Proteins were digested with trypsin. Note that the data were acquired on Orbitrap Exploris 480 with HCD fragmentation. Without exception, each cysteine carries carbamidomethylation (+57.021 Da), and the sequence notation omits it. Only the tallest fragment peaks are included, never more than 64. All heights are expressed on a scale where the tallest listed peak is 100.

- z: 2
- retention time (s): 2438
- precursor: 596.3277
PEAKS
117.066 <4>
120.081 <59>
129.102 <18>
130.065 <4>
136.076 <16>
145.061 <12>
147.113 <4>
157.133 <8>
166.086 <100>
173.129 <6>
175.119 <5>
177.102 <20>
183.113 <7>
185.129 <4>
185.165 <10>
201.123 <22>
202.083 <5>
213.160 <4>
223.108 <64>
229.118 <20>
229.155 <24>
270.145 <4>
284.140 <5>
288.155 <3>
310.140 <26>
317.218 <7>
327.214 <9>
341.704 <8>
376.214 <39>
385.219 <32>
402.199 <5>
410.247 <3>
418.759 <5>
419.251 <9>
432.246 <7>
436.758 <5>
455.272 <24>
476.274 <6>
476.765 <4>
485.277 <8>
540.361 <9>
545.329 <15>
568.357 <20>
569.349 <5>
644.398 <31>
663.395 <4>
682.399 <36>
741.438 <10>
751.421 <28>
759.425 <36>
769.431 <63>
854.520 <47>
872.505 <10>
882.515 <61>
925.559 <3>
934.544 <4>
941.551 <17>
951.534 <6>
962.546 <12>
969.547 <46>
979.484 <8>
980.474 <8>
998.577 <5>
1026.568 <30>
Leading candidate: RAVQLNSLSGF
How sure: tentative, 50%
Other contenders: RAVQINSLSGF (tentative, 50%)
I/L variants: identical fragment masses.
Neutral mass: 1190.641 Da
Fragment assignments for the leading candidate: y1 at 166.086, y2 at 223.108, b7 at 769.431, b8 at 882.515, imm F at 120.081, a8 at 854.520, b9 at 969.547, b7-H2O²⁺ at 376.214, b6 at 682.399, b7²⁺ at 385.219, b10 at 1026.568, b7-H2O at 751.421, y3 at 310.140, b4 at 455.272, int(SL) at 201.123, b5 at 568.357, a9 at 941.551, int(SG) at 145.061, a7 at 741.438, b3 at 327.214, a5 at 540.361, b9²⁺ at 485.277, b6²⁺ at 341.704, int(SL-H2O) at 183.113, int(SL-CO) at 173.129, b9-H2O²⁺ at 476.274, b9-H2O at 951.534, int(NS) at 202.083, int(NSLS) at 402.199, a10 at 998.577, int(SG-CO) at 117.066, b9-NH3²⁺ at 476.765, int(SLS-H2O) at 270.145, int(SLS) at 288.155